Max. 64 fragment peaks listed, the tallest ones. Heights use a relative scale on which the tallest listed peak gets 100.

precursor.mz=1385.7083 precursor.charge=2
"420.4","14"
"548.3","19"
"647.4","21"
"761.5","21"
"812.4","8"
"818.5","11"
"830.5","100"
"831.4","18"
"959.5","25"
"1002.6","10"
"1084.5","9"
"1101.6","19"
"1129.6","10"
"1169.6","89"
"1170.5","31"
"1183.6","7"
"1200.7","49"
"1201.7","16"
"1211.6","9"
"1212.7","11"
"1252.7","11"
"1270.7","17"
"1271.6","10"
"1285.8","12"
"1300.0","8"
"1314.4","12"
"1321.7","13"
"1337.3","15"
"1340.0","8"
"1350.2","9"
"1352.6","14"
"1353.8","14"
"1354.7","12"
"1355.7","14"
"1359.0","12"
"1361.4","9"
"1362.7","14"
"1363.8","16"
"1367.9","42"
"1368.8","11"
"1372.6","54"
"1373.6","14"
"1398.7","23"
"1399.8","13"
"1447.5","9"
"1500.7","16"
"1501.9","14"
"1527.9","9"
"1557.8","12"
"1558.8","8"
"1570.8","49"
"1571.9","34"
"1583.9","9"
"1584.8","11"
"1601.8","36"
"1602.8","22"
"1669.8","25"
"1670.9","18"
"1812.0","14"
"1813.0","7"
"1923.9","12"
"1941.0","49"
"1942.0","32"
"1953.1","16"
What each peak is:
y7: 830.5
y8 +E: 959.5
y10 +PI: 1169.6
y11 +T: 1270.7
y12 +Q: 1398.7
y14 +GD: 1570.8
y15 +V: 1669.8
y18 +PSV: 1953.1
b1 +[+304.2071]-D: 420.4
b3 +GA: 548.3
b4 +V: 647.4
b5 +N: 761.5
b6 +G: 818.5
b8 +PS: 1002.6
b9 +V: 1101.6
b10 +V: 1200.7
b12 +GD: 1372.6
b13 +Q: 1500.7
b14 +T: 1601.8
b16 +PI: 1812.0
b17 +E: 1941.0
y7-18: 812.4
y11-18: 1252.7
b9-17: 1084.5
b10-17: 1183.6
b12-17: 1355.7
b14-18: 1583.9
b14-17: 1584.8
b17-17: 1923.9
y7+i: 831.4
y10+i: 1170.5
b10+i: 1201.7
y11+i: 1271.6
b12+i: 1373.6
y12+i: 1399.8
b13+i: 1501.9
y14+i: 1571.9
b14+i: 1602.8
y15+i: 1670.9
b16+i: 1813.0
b17+i: 1942.0
Proposed peptide: [+304.2071]-DGAVNGPSVVGDQTPIEPQTSIER
Reliability: confident
Other candidates: none
Modifications: a TMTpro tag on the N-terminus; Formula: C111[13C]7H193N31[15N]2O43; Share of listed intensity explained: 77%; Precursor neutral mass: 2769.402 Da

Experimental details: The sample derives from Homo sapiens. Conditions of this sample: strain: HEK293T; material: cultured cells; extract: AHA-labelled newly synthesized proteins, streptavidin enrichment. Cleavage enzyme: trypsin. Spectra were recorded on Orbitrap Fusion Lumos using CID fragmentation. Fragments were measured at unit resolution, so match them within 0.5 m/z.